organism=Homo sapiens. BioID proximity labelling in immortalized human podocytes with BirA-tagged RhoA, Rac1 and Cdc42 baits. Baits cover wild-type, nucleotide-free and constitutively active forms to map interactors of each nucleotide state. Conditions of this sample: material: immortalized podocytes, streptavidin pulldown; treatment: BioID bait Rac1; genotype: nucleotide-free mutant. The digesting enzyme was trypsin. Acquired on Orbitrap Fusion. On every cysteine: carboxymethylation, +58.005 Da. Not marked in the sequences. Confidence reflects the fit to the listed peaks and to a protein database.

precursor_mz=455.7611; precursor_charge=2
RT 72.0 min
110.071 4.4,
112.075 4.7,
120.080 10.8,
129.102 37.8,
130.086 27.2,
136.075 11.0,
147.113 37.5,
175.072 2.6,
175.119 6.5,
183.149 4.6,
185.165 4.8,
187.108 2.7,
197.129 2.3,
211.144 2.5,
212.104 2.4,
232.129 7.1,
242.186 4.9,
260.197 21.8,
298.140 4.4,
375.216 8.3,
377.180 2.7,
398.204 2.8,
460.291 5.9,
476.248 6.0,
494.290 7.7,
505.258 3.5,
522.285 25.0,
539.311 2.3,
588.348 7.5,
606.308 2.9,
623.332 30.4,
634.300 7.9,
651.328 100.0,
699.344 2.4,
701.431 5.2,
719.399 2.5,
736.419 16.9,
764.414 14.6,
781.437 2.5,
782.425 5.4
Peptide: RFAFELK, 0.98
Formula: C44H67N11O10
Bonds covered: 4 of 6
Species: Homo sapiens
Measured neutral mass: 909.508 Da
Residues whose order the peaks leave open: R1-A3
Identified fragments: y1 (147.113) | y2 (260.197) | b3 (375.216) | b4 (522.285) | b5 (651.328) | b6 (764.414) | y1-H2O (129.102) | y1-NH3 (130.086) | y2-H2O (242.186) | b4-NH3 (505.258) | b5-NH3 (634.300) | a4 (494.290) | a5 (623.332) | a6 (736.419) | Imm-F (120.080)